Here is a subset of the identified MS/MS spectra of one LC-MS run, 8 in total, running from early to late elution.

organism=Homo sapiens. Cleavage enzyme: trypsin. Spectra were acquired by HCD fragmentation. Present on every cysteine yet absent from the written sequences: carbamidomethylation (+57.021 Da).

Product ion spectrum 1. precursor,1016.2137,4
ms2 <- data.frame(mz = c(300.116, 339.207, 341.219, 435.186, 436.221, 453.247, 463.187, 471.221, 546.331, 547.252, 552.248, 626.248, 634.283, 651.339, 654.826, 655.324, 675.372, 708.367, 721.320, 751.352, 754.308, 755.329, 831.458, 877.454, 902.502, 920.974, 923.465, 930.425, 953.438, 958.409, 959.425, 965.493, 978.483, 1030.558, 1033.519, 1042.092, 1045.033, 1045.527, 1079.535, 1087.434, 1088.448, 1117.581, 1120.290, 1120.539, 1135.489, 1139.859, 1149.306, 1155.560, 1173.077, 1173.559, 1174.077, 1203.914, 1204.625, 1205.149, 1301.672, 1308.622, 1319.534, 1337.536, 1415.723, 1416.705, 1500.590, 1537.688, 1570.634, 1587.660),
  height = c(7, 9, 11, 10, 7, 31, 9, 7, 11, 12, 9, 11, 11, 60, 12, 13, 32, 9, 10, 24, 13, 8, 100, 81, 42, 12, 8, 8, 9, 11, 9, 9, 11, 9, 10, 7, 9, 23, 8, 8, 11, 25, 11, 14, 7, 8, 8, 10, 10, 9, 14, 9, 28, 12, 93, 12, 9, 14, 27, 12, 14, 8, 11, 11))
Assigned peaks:
ion	m/z
y5+	546.331
y6+ +E	675.372
y8+ +GV	831.458
y9+ +A	902.502
y10+ +Q	1030.558
y11+ +S	1117.581
y12+ +S	1204.625
y13+ +P	1301.672
y13++	651.339
y14+ +N	1415.723
y14++	708.367
y18++	877.454
y19++ +S	920.974
b3+ +DSP	300.116
b4+ +Y	463.187
b5+ +Y	626.248
b6+ +Q	754.308
b8+ +GF	958.409
b9+ +E	1087.434
b11+ +SY	1337.536
b12+ +Y	1500.590
b11-H2O+	1319.534
a4+	435.186
internal PGAL	339.207
internal PGALN	453.247
internal PSSQA	471.221
internal PSYAQ	547.252
internal PYYQ	552.248
internal PSYAQS	634.283
Match: DSPYYQGFESYYSPSYAQSSPGALNPSSQAGVESQALK with an M+1 precursor - high, 85%
Modifications: none; Elemental formula: C180H258N44O64; Explained intensity: 66%; Organism: Homo sapiens; Neutral mass: 4060.826 Da (M+1 peak)

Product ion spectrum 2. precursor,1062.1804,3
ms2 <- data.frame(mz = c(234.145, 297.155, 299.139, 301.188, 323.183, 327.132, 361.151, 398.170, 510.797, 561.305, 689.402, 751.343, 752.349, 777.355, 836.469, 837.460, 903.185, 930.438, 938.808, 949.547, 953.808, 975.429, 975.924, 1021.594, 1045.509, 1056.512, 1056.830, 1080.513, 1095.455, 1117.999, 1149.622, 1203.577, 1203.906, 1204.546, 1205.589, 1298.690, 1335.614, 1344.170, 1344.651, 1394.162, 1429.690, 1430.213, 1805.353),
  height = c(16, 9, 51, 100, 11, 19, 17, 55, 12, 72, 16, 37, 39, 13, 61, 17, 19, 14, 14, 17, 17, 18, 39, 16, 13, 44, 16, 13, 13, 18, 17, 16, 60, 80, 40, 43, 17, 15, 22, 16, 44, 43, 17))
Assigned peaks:
ion	m/z
y2+ +SK	234.145
y5+ +PVM	561.305
y6+ +K	689.402
y7+ +F	836.469
y8+ +I	949.547
y9++ +A	510.797
y10+ +E	1149.622
y21++	1205.589
y23++ +N[+0.9840]Y	1344.651
y24++ +V	1394.162
y25++ +A	1429.690
b2+ +YY	327.132
b3+ +A	398.170
a2+	299.139
precursor-NH3+++	1056.512
Match: YYAVN[+0.9840]YPLRDGIDDESYEAIFKPVMSK - high, 85%
Modifications: deamidation on N5; Elemental formula: C146H214N32O46S; Explained intensity: 40%; Organism: Homo sapiens; Neutral mass: 3183.519 Da

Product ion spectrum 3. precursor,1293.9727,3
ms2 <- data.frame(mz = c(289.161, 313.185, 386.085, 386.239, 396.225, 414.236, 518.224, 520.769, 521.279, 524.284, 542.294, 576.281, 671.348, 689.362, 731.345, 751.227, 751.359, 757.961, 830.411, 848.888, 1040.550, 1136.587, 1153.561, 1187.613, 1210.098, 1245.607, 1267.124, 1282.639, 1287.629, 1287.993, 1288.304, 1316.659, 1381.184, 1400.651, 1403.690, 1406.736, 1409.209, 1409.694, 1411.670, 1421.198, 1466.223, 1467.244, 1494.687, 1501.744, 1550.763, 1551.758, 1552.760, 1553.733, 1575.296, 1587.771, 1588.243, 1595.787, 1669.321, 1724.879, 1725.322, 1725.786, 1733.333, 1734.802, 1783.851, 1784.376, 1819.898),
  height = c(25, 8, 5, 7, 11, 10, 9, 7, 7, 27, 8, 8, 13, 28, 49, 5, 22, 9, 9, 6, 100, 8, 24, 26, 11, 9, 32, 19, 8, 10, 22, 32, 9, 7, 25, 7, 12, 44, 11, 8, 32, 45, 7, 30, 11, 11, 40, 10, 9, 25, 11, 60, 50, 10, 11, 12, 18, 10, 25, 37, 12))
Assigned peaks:
ion	m/z
y2+ +NR	289.161
y4+ +ND	518.224
y6+ +NV	731.345
y7+ +V	830.411
y9+ +PL	1040.550
y9++	520.769
y10+ +F	1187.613
y11+ +E	1316.659
y12+ +S	1403.690
y13+ +F	1550.763
y21++	1153.561
y22++ +L	1210.098
y23++ +N	1267.124
y26++ +GQV	1409.209
y27++ +N	1466.223
y28++ +A	1501.744
y30++ +ST	1595.787
y31++ +F	1669.321
y32++ +Q	1733.333
y33++ +T	1783.851
b4+	313.185
b5+ +T	414.236
b6+ +Q	542.294
b7+ +F	689.362
b5-H2O+	396.225
b6-H2O+	524.284
b7-H2O+	671.348
b28-NH3++	1411.670
a5+	386.239
precursor-H2O+++	1287.629
y13+ M+1	1551.758
Match: AGIATQFSTANGQVNLRGPGTSAEFSEFPLVNVNDNR with an M+1 precursor - high, 90%
Modifications: none; Elemental formula: C167H260N50O57; Explained intensity: 62%; Organism: Homo sapiens; Neutral mass: 3878.896 Da (M+1 peak)

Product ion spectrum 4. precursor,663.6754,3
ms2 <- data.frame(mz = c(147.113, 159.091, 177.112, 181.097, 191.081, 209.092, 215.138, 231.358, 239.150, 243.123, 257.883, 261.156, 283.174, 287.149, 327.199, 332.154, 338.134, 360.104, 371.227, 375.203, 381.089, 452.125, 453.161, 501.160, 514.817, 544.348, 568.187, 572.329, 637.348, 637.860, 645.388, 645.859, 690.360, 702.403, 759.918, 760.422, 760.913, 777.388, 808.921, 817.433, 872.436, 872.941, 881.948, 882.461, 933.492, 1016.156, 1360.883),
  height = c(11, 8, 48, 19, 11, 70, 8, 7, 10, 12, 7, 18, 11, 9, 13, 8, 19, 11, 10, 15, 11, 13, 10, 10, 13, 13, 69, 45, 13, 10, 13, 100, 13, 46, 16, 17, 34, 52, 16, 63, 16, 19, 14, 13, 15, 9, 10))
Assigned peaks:
ion	m/z
y1+ +K	147.113
y2+ +N	261.156
y5+ +GIL	544.348
y6+ +T	645.388
y9++ +RLN	514.817
y10++ +D	572.329
y11++ +F	645.859
y12++ +L	702.403
y13++ +D	759.918
y14++ +D	817.433
y15++ +E	881.948
y11-NH3++	637.348
y14-NH3++	808.921
y15-H2O++	872.941
b2-NH3+	209.092
b3-NH3+	338.134
b4-NH3+	453.161
b5-NH3+	568.187
internal EDD	360.104
y13++ M+1	760.422
Match: QPEDDLFDRLNTGILNK with an M+1 precursor - high, 90%
Modifications: none; Elemental formula: C86H138N24O30; Explained intensity: 60%; Organism: Homo sapiens; Neutral mass: 1988.004 Da (M+1 peak)

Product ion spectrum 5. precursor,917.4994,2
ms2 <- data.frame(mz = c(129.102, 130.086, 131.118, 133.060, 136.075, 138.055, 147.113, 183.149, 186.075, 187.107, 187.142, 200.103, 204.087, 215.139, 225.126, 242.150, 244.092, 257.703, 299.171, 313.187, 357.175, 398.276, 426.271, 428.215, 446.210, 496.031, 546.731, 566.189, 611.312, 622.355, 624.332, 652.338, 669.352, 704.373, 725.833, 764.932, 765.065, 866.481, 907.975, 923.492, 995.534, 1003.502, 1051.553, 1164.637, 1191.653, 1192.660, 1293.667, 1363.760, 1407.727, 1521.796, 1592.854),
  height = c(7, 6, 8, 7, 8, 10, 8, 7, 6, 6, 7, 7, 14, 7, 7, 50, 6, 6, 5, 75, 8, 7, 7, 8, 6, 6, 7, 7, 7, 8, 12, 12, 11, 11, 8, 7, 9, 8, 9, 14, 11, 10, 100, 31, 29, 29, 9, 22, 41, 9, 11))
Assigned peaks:
ion	m/z
y1+ +K	147.113
y5+	622.355
y7+ +PF	866.481
y8+ +G	923.492
y10+ +GA	1051.553
y11+ +I	1164.637
y12+ +E	1293.667
y13+ +N	1407.727
y13++	704.373
b2+ +IQ	242.150
b3+ +A	313.187
b4+ +I	426.271
b6+ +NE	669.352
y1-H2O+	129.102
y1-NH3+	130.086
b2-NH3+	225.126
b6-NH3+	652.338
a4+	398.276
internal QA	200.103
internal NE	244.092
internal AIN	299.171
internal INE	357.175
internal AINE	428.215
Match: IQAINEIGAGPFSQFIK with an M+1 precursor - high, 90%
Modifications: none; Elemental formula: C85H133N21O24; Explained intensity: 61%; Organism: Homo sapiens; Neutral mass: 1832.984 Da (M+1 peak)

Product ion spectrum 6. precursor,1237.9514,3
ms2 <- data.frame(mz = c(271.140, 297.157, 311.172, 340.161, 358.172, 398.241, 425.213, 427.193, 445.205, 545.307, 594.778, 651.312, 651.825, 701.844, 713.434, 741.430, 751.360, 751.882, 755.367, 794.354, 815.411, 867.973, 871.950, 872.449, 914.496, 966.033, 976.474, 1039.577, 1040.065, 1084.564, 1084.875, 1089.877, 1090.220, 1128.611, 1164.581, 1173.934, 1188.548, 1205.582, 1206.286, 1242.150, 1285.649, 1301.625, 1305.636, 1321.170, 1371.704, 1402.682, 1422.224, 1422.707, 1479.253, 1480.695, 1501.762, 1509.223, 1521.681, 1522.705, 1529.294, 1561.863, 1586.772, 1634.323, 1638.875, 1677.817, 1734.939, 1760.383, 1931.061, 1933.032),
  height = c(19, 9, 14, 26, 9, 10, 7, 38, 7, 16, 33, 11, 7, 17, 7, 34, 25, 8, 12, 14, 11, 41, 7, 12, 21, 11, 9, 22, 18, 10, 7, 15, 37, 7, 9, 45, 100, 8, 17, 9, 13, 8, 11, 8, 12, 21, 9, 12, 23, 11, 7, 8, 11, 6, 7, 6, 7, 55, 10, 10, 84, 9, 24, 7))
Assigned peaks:
ion	m/z
y8+	976.474
y10+ +PD	1188.548
y10++	594.778
y11+ +I	1301.625
y11++	651.312
y12+ +T	1402.682
y12++	701.844
y13+ +V	1501.762
y14++ +Q	815.411
y15++ +I	871.950
y22++	1242.150
y23++ +S	1285.649
y24++ +A	1321.170
y25++ +T	1371.704
y26++ +T	1422.224
y27++ +N	1479.253
y30++ +PNV	1634.323
y31++ +S	1677.817
b2+ +[+43.0058]-IN	271.140
b3+ +S	358.172
b4+ +S	445.205
b7+ +PNV	755.367
b3-H2O+	340.161
b4-H2O+	427.193
internal PNV	311.172
internal PNVN	425.213
y15++ M+1	872.449
Match: [+43.0058]-INSSPNVNTTASGVEDLNIIQVTIPDDDNERLSK - high, 90%
Modifications: carbamylation on the N-terminus; Elemental formula: C154H255N45O61; Explained intensity: 45%; Organism: Homo sapiens; Neutral mass: 3710.832 Da

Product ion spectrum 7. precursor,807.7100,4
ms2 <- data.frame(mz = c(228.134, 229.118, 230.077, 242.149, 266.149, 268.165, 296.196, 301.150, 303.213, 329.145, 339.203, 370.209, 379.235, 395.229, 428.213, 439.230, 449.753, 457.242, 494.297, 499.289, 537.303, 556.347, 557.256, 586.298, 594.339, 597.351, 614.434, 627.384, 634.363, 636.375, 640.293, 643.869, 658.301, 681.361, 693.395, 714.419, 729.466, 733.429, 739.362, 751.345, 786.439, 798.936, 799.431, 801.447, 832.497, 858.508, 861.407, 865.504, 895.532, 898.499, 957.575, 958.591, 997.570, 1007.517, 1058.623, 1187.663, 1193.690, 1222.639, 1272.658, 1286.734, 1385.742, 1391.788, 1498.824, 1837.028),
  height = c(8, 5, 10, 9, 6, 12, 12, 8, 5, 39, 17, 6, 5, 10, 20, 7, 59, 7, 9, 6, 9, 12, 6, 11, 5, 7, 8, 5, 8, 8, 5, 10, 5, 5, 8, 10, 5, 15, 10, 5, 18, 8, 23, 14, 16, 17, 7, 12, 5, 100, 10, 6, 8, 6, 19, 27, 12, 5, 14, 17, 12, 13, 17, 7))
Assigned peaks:
ion	m/z
y6+	556.347
y7+ +A	627.384
y8+ +S	714.419
y9+ +S	801.447
y10+ +P	898.499
y10++	449.753
y11+ +V	997.570
y11++	499.289
y13+ +PV	1193.690
y13++	597.351
y15+ +PT	1391.788
y19++	865.504
b2+ +[+43.0058]-VV	242.149
b3+ +Q	370.209
b4+ +S	457.242
b9+	1007.517
b12+ +PPA	1272.658
b13+ +I	1385.742
b14+ +L	1498.824
b18+	1837.028
b4-H2O+	439.230
b5-H2O+	586.298
b8-H2O+	861.407
internal VQ	228.134
internal PPA	266.149
internal PVA	268.165
internal PVV	296.196
internal PVAA	339.203
internal PPAI	379.235
internal PTPV	395.229
internal PTPVV	494.297
internal PVAAPT	537.303
Match: [+43.0058]-VVQSFSTSKPPAILPVAAPTPVVPSSAPAAVAK - high, 90%
Modifications: carbamylation on the N-terminus; Elemental formula: C148H243N37O43; Explained intensity: 55%; Organism: Homo sapiens; Neutral mass: 3226.811 Da

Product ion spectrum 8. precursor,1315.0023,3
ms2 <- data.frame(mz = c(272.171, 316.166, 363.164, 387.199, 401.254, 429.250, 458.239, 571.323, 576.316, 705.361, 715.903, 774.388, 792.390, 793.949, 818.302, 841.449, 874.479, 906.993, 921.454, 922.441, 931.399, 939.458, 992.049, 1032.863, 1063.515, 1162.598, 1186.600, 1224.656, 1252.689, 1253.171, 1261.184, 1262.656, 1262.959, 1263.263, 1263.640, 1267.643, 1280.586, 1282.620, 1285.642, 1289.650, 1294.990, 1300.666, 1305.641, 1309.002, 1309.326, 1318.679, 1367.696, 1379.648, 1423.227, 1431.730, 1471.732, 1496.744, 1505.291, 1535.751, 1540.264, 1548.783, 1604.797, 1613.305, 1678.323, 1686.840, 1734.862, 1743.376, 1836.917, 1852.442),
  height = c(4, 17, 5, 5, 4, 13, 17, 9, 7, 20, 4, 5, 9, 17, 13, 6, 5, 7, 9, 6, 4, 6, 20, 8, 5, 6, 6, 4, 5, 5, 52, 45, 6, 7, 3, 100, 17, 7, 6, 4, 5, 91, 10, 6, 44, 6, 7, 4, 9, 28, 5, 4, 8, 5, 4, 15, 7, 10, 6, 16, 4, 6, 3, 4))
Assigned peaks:
ion	m/z
y2+ +PR	272.171
y8+	874.479
y12++	715.903
y14++ +GV	793.949
y16++ +PE	906.993
y18++ +GL	992.049
y22++	1261.184
y23++ +D	1318.679
y25++ +PE	1431.730
y27++ +SF	1548.783
y28++ +E	1613.305
y29++ +F	1686.840
y30++ +L	1743.376
y32++ +FA	1852.442
y33+++ +P	1267.643
b3+ +[+43.0058]-VPF	387.199
b4+ +A	458.239
b5+ +L	571.323
y25-NH3++	1423.227
y26-NH3++	1496.744
y27-NH3++	1540.264
y28-NH3++	1604.797
y29-NH3++	1678.323
y30-NH3++	1734.862
b9-H2O+	1063.515
precursor-H2O+++	1309.002
precursor-NH3+++	1309.326
internal PFA	316.166
internal PFAL	429.250
internal PFALF	576.316
internal PFALFE	705.361
Match: [+43.0058]-VPFALFESFPEDFYVEGLPEGVPFRRPSTFGIPR - high, 90%
Modifications: carbamylation on the N-terminus; Elemental formula: C188H268N44O50; Explained intensity: 59%; Organism: Homo sapiens; Neutral mass: 3941.985 Da